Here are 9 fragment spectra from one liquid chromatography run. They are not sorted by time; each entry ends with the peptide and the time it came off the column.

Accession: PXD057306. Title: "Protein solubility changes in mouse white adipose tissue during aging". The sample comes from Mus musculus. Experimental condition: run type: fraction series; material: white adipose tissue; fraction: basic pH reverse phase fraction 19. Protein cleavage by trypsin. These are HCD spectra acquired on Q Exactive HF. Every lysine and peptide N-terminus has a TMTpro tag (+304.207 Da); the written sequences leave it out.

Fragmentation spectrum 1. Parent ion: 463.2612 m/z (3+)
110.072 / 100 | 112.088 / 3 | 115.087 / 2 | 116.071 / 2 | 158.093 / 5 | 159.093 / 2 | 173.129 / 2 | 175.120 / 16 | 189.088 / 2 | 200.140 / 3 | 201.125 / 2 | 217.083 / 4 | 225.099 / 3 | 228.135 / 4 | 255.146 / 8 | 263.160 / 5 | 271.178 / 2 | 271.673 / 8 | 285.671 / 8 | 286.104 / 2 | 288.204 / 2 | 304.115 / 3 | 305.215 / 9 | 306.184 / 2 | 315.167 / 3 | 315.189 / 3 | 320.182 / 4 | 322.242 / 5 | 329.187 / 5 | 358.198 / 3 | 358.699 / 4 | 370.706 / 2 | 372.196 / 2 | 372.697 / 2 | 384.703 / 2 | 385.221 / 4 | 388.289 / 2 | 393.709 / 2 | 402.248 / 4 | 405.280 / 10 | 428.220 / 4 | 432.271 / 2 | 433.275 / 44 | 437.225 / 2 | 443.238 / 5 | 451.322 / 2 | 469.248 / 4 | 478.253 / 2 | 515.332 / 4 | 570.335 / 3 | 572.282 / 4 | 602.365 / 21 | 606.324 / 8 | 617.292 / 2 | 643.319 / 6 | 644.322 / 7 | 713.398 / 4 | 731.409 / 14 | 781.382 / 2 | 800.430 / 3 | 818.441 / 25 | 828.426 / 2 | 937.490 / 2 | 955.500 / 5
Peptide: QHSESLNIR, 0.99
Peak assignments: imm(H) at 110.072 | imm(R-NH3) at 112.088 | y1-NH3 at 158.093 | int(SL-CO) at 173.129 | y1 at 175.120 | int(SE-CO) at 189.088 | int(LN-CO) at 200.140 | int(SL) at 201.125 | int(SE) at 217.083 | int(HS) at 225.099 | int(LN) at 228.135 | y2-NH3 at 271.178 | b2^2 at 285.671 | int(SES-H2O) at 286.104 | y2 at 288.204 | int(SES) at 304.115 | intact tag at 305.215 | int(SLN) at 315.167 | b3-H2O^2 at 320.182 | b3^2 at 329.187 | b4-H2O^2 at 384.703 | y3-NH3 at 385.221 | b4^2 at 393.709 | y3 at 402.248 | a1 at 405.280 | b5-H2O^2 at 428.220 | b1 at 433.275 | b5^2 at 437.225 | y8-H2O^2 at 469.248 | y8^2 at 478.253 | y4 at 515.332 | b2 at 570.335 | y5 at 602.365 | y6-H2O at 713.398 | y6 at 731.409 | y7-H2O at 800.430 | y7 at 818.441 | y8-H2O at 937.490 | y8 at 955.500
Recorded at 8.7 min

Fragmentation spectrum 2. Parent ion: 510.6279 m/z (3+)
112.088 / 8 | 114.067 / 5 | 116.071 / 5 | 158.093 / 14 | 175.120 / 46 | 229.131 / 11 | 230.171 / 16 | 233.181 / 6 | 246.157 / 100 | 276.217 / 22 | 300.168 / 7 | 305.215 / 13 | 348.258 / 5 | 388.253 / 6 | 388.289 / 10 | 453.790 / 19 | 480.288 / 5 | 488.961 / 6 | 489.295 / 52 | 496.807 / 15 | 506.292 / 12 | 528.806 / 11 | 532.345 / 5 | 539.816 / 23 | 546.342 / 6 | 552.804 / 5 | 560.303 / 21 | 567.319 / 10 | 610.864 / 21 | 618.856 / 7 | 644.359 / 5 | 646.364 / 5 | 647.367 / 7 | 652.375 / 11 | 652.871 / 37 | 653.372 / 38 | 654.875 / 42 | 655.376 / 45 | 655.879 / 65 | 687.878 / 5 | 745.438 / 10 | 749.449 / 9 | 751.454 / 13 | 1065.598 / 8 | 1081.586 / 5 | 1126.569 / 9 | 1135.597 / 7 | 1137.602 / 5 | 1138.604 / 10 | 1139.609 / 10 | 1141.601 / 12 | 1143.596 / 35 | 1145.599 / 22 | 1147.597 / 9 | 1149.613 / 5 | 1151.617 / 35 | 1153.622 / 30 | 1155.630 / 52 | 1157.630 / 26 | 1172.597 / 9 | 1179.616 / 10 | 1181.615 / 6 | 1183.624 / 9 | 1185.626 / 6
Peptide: M(+15.99)GDKVEAR, 0.99
Peak assignments: imm(R-NH3) at 112.088 | y1-NH3 at 158.093 | y1 at 175.120 | y2-NH3 at 229.131 | y2 at 246.157 | intact tag at 305.215 | y5^2 at 453.790 | precursor-CH4SO^3 at 489.295 | b4^2 at 528.806 | y7^2 at 539.816 | b3-CH4SO at 560.303
Recorded at 8.2 min

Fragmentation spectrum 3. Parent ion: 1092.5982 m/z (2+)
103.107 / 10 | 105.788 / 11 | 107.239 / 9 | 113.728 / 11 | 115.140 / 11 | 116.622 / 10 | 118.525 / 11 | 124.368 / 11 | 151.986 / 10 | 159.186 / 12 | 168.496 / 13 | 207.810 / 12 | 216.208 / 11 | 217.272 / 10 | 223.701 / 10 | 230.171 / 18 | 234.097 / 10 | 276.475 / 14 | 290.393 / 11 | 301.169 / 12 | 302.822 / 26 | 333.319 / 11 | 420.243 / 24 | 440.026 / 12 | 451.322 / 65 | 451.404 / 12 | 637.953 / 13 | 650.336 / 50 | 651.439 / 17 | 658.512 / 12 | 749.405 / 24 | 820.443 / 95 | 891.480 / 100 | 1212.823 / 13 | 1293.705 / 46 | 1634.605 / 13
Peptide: DTEVAAPWTEETVK, 0.99
Peak assignments: b1 at 420.243 | y1 at 451.322 | b3 at 650.336 | y3 at 651.439 | b4 at 749.405 | b5 at 820.443 | b6 at 891.480 | y8 at 1293.705
Recorded at 46.9 min

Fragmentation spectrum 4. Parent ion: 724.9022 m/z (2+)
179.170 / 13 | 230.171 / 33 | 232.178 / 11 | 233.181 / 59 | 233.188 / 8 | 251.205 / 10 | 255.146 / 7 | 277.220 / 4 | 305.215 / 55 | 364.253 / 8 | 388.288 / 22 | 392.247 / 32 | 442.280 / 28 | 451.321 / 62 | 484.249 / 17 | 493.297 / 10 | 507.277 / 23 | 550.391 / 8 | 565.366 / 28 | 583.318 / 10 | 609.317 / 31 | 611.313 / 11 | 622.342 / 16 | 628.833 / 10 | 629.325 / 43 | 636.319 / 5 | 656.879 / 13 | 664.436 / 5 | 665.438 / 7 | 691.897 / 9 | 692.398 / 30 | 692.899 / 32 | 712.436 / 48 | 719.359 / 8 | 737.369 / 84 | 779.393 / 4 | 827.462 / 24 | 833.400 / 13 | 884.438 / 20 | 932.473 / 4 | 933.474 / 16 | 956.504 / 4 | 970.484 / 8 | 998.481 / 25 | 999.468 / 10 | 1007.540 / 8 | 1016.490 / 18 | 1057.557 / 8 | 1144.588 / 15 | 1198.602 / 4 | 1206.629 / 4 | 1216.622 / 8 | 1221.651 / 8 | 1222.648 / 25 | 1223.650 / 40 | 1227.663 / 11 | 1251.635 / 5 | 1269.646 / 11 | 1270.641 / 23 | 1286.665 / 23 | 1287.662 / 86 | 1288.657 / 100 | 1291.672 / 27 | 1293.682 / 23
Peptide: STEDFNK, 0.99
Peak assignments: intact tag at 305.215 | a1 at 364.253 | b1 at 392.247 | y1 at 451.321 | b2 at 493.297 | y2 at 565.366 | b3 at 622.342 | y3 at 712.436 | b4-H2O at 719.359 | b4 at 737.369 | y4 at 827.462 | b5 at 884.438 | y5 at 956.504 | a6 at 970.484 | b6 at 998.481 | y6 at 1057.557
Recorded at 16.4 min

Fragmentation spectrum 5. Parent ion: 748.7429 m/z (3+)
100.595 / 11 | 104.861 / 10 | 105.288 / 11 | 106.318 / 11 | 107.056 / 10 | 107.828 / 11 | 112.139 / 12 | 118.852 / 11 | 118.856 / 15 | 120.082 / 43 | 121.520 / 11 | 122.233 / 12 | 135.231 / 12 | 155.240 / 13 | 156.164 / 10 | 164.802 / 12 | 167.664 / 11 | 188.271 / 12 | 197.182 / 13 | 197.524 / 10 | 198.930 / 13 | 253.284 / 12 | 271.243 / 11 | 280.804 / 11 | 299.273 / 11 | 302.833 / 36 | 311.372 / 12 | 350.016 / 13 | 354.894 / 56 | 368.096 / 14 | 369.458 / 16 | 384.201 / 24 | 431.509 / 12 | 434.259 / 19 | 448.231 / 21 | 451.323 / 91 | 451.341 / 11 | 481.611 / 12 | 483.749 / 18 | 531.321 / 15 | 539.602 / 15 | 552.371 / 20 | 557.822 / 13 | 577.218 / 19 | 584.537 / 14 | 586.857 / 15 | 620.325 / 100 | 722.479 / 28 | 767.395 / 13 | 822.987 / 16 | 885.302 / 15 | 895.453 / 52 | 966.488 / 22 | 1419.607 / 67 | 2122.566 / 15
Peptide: EADFQAVDNEVGLTK, 0.99
Peak assignments: imm(F) at 120.082 | b1 at 434.259 | y1 at 451.323 | y2 at 552.371 | b3 at 620.325 | y4 at 722.479 | b4 at 767.395 | b5 at 895.453 | b6 at 966.488
Recorded at 53.4 min

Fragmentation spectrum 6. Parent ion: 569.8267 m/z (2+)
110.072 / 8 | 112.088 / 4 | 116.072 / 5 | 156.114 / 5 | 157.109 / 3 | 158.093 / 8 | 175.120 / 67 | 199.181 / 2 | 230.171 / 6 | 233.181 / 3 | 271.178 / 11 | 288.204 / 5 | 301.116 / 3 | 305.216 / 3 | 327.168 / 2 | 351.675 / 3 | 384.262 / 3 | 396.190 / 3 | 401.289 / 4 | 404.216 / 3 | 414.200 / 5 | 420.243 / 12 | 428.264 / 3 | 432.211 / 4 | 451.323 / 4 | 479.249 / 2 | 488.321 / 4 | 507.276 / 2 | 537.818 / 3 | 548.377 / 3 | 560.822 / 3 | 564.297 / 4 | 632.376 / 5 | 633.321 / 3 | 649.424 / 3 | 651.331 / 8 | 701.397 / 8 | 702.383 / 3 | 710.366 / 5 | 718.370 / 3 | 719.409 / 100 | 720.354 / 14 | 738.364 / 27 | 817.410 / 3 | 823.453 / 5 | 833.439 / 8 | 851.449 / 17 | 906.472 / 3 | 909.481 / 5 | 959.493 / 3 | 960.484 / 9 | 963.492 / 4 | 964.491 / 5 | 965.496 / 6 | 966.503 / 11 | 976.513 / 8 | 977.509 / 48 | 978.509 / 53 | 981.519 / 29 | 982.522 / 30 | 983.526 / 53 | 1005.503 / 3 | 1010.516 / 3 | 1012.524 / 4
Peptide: DSGSSLIR, 0.99
Peak assignments: imm(R-NH3) at 112.088 | y1-H2O at 157.109 | y1-NH3 at 158.093 | y1 at 175.120 | y2-NH3 at 271.178 | y2 at 288.204 | intact tag at 305.216 | y3-NH3 at 384.262 | y3 at 401.289 | b1 at 420.243 | y4 at 488.321 | b2 at 507.276 | precursor-H2O^2 at 560.822 | b3 at 564.297 | y6 at 632.376 | b4-H2O at 633.321 | b4 at 651.331 | y7-H2O at 701.397 | y7-NH3 at 702.383 | a5 at 710.366 | y7 at 719.409 | b5-H2O at 720.354 | b5 at 738.364 | a6 at 823.453 | b6-H2O at 833.439 | b6 at 851.449
Recorded at 12.7 min

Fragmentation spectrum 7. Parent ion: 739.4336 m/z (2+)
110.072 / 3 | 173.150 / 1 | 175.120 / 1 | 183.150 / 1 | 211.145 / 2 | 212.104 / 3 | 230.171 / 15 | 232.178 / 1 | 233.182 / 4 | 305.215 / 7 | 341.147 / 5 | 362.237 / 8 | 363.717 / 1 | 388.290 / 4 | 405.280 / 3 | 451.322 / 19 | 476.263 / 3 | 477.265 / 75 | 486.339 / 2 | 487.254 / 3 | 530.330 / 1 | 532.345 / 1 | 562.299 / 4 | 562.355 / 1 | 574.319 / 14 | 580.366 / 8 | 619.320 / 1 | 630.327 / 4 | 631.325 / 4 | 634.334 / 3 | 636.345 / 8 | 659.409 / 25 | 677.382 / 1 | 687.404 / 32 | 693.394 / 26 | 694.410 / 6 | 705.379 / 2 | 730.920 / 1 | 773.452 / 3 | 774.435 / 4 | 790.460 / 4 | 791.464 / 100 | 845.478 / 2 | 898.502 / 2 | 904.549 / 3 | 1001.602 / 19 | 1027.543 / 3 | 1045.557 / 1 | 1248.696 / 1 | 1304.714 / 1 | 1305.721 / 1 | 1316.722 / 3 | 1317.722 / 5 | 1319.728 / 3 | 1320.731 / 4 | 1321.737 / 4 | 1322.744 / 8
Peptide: GDPIPNEK, 0.99
Peak assignments: int(PI-CO) at 183.150 | int(PI) at 211.145 | int(PN) at 212.104 | intact tag at 305.215 | int(PNE) at 341.147 | b1 at 362.237 | y1 at 451.322 | b2 at 477.265 | y2-H2O at 562.355 | b3 at 574.319 | y2 at 580.366 | a4 at 659.409 | y3-NH3 at 677.382 | b4 at 687.404 | y3 at 694.410 | precursor-NH3^2 at 730.920 | y4-H2O at 773.452 | y4-NH3 at 774.435 | y4 at 791.464 | b6 at 898.502 | y5 at 904.549 | y6 at 1001.602 | b7 at 1027.543
Recorded at 19.7 min

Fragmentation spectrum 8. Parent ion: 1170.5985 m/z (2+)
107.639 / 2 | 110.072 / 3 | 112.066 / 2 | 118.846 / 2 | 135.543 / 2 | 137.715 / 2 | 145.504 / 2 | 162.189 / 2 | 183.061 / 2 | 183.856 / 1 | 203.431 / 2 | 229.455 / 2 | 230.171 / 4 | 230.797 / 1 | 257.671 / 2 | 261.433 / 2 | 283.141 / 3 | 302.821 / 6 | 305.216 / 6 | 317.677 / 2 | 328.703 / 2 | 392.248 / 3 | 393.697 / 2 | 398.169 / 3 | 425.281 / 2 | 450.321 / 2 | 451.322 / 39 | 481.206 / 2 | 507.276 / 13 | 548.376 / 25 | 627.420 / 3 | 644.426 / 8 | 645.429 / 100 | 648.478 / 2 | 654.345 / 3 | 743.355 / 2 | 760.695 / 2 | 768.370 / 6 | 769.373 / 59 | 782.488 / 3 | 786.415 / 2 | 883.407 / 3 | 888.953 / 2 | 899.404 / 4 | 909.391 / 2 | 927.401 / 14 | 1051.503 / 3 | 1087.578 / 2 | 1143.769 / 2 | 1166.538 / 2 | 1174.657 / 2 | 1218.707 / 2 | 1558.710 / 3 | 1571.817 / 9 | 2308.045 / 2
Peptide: SDFDPGQDTYQHPPK, 0.99
Peak assignments: imm(H) at 110.072 | int(PGQ) at 283.141 | intact tag at 305.216 | b1 at 392.248 | int(DPGQ) at 398.169 | y1 at 451.322 | b2 at 507.276 | y2 at 548.376 | y3-H2O at 627.420 | y3 at 645.429 | b3 at 654.345 | b4 at 769.373 | y4 at 782.488 | y11^2 at 786.415 | b7 at 1051.503 | b8 at 1166.538 | y7 at 1174.657 | b11 at 1558.710 | y11 at 1571.817
Recorded at 24.6 min

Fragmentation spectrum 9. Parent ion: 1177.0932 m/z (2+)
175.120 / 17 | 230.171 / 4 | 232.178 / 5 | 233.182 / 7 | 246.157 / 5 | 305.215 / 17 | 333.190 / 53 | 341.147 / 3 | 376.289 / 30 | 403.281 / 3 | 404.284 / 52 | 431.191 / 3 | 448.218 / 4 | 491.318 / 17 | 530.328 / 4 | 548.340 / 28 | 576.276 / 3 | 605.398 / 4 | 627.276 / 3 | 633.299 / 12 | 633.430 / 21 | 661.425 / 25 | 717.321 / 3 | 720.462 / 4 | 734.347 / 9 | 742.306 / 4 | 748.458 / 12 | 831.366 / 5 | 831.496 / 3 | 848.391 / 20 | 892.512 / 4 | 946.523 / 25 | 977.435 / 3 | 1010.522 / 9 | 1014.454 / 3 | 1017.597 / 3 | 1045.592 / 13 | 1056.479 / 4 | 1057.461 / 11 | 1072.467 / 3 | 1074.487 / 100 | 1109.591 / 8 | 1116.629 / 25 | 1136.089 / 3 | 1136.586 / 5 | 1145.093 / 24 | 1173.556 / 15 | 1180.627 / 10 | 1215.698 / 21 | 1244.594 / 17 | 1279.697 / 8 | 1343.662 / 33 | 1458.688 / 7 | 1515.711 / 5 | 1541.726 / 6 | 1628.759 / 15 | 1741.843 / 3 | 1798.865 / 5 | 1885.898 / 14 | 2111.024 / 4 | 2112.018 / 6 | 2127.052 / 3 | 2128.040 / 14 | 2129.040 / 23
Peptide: VSGISM(+15.99)DVAVPENTGQDSAR, 0.99
Peak assignments: y1 at 175.120 | y2 at 246.157 | intact tag at 305.215 | y3 at 333.190 | int(PEN) at 341.147 | a1 at 376.289 | b1 at 404.284 | y4-NH3 at 431.191 | y4 at 448.218 | b2 at 491.318 | b3-H2O at 530.328 | b3 at 548.340 | y5 at 576.276 | int(PENTGQ) at 627.276 | y6 at 633.299 | a4 at 633.430 | b4 at 661.425 | y7-NH3 at 717.321 | a5 at 720.462 | y7 at 734.347 | b5 at 748.458 | y8-NH3 at 831.366 | b6-CH4SO at 831.496 | y8 at 848.391 | b7-CH4SO at 946.523 | y9 at 977.435 | b7 at 1010.522 | b8-CH4SO at 1045.592 | y10-H2O at 1056.479 | y10-NH3 at 1057.461 | y10 at 1074.487 | b8 at 1109.591 | b9-CH4SO at 1116.629 | precursor-CH4SO^2 at 1145.093 | y11 at 1173.556 | b9 at 1180.627 | b10-CH4SO at 1215.698 | y12 at 1244.594 | b10 at 1279.697 | y13 at 1343.662 | y14 at 1458.688 | y15-CH4SO at 1541.726 | y16-CH4SO at 1628.759 | y17-CH4SO at 1741.843 | y18-CH4SO at 1798.865 | y19-CH4SO at 1885.898
Recorded at 34.6 min